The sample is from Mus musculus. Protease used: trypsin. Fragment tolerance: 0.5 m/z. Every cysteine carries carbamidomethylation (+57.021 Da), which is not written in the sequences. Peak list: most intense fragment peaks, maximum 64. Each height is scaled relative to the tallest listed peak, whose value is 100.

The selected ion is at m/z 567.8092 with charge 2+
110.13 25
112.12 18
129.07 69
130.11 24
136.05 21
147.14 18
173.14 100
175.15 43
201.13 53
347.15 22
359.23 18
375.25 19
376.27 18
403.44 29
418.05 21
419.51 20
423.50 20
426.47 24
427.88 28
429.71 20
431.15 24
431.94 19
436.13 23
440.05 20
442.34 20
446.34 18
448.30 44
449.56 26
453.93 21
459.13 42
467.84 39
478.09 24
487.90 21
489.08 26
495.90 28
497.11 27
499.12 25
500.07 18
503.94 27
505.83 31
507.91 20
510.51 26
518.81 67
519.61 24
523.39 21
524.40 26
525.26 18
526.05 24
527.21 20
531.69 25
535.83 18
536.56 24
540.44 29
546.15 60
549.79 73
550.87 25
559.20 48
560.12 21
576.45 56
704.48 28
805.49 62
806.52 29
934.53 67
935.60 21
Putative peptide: SLETQKTTAR
Confidence: 99%
Elemental formula: C46H83N15O18
Theoretical neutral mass: 1133.6041 Da
Cleavages seen: 8 of 9
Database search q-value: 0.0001
Residues the ladder does not order: T8-A9
Assignments:
110.13 25 unknown
112.12 18 unknown
129.07 69 unknown
130.11 24 unknown
136.05 21 unknown
147.14 18 unknown
173.14 100 a2
175.15 43 y1
201.13 53 b2
347.15 22 y3
359.23 18 unknown
375.25 19 unknown
376.27 18 unknown
403.44 29 y7++
418.05 21 unknown
419.51 20 unknown
423.50 20 unknown
426.47 24 unknown
427.88 28 unknown
429.71 20 unknown
431.15 24 b4
431.94 19 unknown
436.13 23 unknown
440.05 20 unknown
442.34 20 unknown
446.34 18 unknown
448.30 44 y4
449.56 26 unknown
453.93 21 unknown
459.13 42 unknown
467.84 39 y8++
478.09 24 unknown
487.90 21 unknown
489.08 26 unknown
495.90 28 unknown
497.11 27 unknown
499.12 25 unknown
500.07 18 unknown
503.94 27 unknown
505.83 31 unknown
507.91 20 unknown
510.51 26 unknown
518.81 67 unknown
519.61 24 unknown
523.39 21 unknown
524.40 26 y9++
525.26 18 unknown
526.05 24 unknown
527.21 20 unknown
531.69 25 unknown
535.83 18 unknown
536.56 24 unknown
540.44 29 unknown
546.15 60 unknown
549.79 73 unknown
550.87 25 unknown
559.20 48 unknown
560.12 21 unknown
576.45 56 y5
704.48 28 y6
805.49 62 y7
806.52 29 y7 isotope
934.53 67 y8
935.60 21 y8 isotope